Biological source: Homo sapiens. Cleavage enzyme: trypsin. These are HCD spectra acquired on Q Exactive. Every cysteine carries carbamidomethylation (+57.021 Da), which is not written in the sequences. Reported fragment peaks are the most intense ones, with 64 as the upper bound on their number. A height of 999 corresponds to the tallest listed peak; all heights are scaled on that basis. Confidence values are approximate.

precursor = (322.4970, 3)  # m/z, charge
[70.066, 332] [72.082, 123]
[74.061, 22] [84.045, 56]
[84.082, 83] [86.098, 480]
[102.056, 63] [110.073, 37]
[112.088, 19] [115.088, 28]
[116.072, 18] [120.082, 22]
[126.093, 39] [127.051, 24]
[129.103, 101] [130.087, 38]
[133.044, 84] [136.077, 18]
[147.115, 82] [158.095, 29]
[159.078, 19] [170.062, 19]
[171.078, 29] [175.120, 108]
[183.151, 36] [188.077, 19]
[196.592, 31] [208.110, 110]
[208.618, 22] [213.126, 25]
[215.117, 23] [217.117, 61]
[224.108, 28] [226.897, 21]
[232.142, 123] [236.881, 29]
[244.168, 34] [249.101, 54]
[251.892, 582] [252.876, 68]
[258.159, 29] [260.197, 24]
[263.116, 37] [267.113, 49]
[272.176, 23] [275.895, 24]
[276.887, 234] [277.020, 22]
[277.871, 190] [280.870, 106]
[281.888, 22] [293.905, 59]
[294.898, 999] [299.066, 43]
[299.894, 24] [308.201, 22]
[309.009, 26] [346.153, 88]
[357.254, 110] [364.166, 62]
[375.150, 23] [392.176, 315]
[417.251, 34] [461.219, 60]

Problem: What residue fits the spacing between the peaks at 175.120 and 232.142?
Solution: The residue matching the gap of 57.022 is glycine (G), residue mass 57.021.

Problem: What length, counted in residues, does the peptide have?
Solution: 8 amino acid residues.

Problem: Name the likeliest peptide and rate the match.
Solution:
  EHPPLCGR (confident, 99%)

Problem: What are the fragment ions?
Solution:
70.066,imm P
84.045,imm E-H2O
86.098,imm L/I
102.056,a_1
110.073,imm H
112.088,imm R-NH3
133.044,imm C(cam)
158.095,y_1-NH3
175.120,y_1
188.077,y_3-NH3²⁺
196.592,y_3²⁺
215.117,y_2-NH3
232.142,y_2
249.101,b_2-H2O
267.113,b_2
308.201,PPL internal
346.153,b_3-H2O
364.166,b_3
375.150,y_3-NH3
392.176,y_3
461.219,b_4

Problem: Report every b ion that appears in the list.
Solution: b2, b3 and b4.

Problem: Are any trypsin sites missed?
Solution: Missed cleavages: none.

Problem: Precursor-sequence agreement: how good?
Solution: Calculated m/z: 322.4922; error: +14.8 ppm.